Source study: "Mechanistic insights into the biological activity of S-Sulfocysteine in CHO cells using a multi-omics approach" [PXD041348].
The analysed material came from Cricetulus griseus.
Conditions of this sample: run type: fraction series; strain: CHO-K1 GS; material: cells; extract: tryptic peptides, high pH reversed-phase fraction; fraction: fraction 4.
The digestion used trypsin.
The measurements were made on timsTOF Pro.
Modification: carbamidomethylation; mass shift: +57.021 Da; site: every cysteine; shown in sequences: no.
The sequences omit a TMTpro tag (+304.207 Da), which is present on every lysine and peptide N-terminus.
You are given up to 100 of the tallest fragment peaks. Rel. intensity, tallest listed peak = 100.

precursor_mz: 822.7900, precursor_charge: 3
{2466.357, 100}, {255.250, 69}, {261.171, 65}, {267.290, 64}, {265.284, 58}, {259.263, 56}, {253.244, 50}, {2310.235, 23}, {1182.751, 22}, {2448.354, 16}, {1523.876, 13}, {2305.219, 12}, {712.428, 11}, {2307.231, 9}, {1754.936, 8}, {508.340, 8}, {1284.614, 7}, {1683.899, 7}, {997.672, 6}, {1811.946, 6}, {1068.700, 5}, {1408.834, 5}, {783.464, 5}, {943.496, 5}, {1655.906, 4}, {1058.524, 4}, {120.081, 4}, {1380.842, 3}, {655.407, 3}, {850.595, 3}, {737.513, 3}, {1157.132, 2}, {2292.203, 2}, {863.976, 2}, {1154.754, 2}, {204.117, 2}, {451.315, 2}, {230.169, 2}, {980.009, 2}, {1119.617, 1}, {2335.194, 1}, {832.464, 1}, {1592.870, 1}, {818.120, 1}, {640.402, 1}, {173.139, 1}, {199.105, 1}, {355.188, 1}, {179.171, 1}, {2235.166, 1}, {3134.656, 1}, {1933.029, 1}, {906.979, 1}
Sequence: KIFANPEDCAGFGK (0.99)
Formula: C93[13C]21H179N21[15N]6O30S
Theoretical neutral mass: 2465.3559 Da
Intensity explained: 35%
Backbone bonds with an ion: 13 of 13
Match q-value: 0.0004
Order taken from the database: none
Fragment ions:
ion	m/z
y1	451.315
y2	508.340
y3	655.407
y4	712.428
y5	783.464
y6	943.496
y7	1058.524
y9	1284.614
b1	737.513
b2	850.595
b3	997.672
b4	1068.700
b5	1182.751
b6²⁺	640.402
b7	1408.834
b8	1523.876
b9	1683.899
b10	1754.936
b11	1811.946
b12²⁺	980.009
a5	1154.754
a7	1380.842
a9	1655.906
p	2466.357
F immonium	120.081